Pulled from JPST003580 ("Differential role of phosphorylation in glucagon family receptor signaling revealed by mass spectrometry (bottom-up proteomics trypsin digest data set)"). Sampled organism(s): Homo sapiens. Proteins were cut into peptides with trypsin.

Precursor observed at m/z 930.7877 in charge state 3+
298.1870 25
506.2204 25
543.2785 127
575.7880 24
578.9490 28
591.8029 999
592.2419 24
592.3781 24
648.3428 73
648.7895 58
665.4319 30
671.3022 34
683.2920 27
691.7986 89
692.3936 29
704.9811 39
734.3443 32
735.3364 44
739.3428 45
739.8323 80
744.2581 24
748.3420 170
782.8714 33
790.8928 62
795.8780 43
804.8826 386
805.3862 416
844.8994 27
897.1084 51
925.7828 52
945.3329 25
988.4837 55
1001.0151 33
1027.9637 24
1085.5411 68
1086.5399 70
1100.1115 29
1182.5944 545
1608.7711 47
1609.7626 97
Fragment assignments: 988.48 [y8], 1085.54 [y9 +P], 543.28 [y9 2+], 1182.59 [y10 +P], 591.80 [y10 2+], 648.34 [y11 2+ +L], 506.22 [b4], 691.80 [b11 2+], 748.34 [b12 2+ +L], 1608.77 [b13 +L], 804.88 [b13 2+], 683.29 [b11-NH3 2+], 739.34 [b12-H2O 2+], 739.83 [b12-NH3 2+], 795.88 [b13-H2O 2+], 844.90 [b14-NH3 2+], 805.39 [b13 2+ iso1], 1086.54 [y9 iso1]
Assignment: (cam)-LYGDQC(cam)HHNLSLLPPPTELVC(cam)NR [unlikely]
Measured neutral mass: 2789.341 Da